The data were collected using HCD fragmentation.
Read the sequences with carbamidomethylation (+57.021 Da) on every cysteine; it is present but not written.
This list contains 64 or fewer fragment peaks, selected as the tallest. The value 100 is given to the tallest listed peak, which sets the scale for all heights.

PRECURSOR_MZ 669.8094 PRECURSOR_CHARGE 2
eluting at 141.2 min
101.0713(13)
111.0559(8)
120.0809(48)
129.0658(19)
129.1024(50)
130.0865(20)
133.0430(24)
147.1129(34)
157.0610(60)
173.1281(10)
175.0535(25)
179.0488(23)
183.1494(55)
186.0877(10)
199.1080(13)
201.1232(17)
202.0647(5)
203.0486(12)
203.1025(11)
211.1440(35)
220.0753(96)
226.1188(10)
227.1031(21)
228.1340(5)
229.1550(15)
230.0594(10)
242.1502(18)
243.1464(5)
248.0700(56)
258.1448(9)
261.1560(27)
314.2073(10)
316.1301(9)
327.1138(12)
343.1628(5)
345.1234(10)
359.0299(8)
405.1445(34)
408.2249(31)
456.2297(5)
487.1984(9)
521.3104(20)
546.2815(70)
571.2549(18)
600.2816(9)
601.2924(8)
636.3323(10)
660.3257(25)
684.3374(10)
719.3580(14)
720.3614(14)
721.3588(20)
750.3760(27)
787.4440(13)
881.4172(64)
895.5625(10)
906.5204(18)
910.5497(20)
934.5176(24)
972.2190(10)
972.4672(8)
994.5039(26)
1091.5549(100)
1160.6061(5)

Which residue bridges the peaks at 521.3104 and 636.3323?
The interval measures 115.0219 and matches aspartate (D), residue mass 115.0269.

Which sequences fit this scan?
CSPLMNDIFNK
Est. probability: 90%

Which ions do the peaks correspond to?
imm(F) (120.0809), y1-18 (129.1024), y1-17 (130.0865), a1 (133.0430), y1 (147.1129), internal PL-28 (183.1494), internal PL (211.1440), a2 (220.0753), b2-18 (230.0594), y2-18 (243.1464), b2 (248.0700), y2 (261.1560), b3-18 (327.1138), internal NDI (343.1628), b3 (345.1234), y3 (408.2249), internal PLMN (456.2297), y4 (521.3104), y9^2+ (546.2815), internal PLMND (571.2549), y5 (636.3323), internal PLMNDI (684.3374), y6 (750.3760), y7 (881.4172), y8 (994.5039), y9 (1091.5549)

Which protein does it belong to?
Coatomer subunit beta (COPB1, P53618), residues 623 to 633.

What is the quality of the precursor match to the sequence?
That is an error of -4.9 ppm, since the calculated m/z is 669.8127.